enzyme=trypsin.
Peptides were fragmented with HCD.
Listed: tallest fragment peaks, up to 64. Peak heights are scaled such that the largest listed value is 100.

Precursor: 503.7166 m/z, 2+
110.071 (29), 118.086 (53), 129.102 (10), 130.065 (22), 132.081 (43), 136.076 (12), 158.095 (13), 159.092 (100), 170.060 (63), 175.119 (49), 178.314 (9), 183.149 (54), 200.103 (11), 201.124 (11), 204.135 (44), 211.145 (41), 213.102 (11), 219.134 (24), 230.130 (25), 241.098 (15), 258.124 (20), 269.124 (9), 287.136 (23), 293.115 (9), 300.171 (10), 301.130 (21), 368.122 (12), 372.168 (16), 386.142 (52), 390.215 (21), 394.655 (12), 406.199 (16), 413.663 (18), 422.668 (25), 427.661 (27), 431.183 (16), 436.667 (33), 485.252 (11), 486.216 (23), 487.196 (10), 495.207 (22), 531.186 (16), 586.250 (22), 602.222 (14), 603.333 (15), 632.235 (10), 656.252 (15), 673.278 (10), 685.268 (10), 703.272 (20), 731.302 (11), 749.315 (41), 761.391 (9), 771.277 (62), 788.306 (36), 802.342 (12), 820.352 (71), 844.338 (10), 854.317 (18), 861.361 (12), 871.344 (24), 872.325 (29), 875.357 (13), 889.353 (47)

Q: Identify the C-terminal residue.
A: Valine, written V.

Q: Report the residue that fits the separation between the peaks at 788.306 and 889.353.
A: Subtraction gives 101.047, which matches the residue mass of threonine (T) (101.048).

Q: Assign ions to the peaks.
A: y1 118.09, y2 219.13, y5 586.25, y6 749.32, y7 820.35, b2 258.12, b5 673.28, b6 788.31, b6++ 394.66, b7 889.35, y2-H2O 201.12, y4-H2O 431.18, y6-H2O 731.30, y7-H2O 802.34, b7-H2O 871.34, a2 230.13, a7 861.36, parent-NH3++ 495.21, int HDD 368.12, int AYH 372.17, int AYHD 487.20, int YHDD 531.19, imm. H 110.07, imm. Y 136.08, imm. W 159.09

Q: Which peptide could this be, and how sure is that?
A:
* WAYHDDTV (confidence 99%)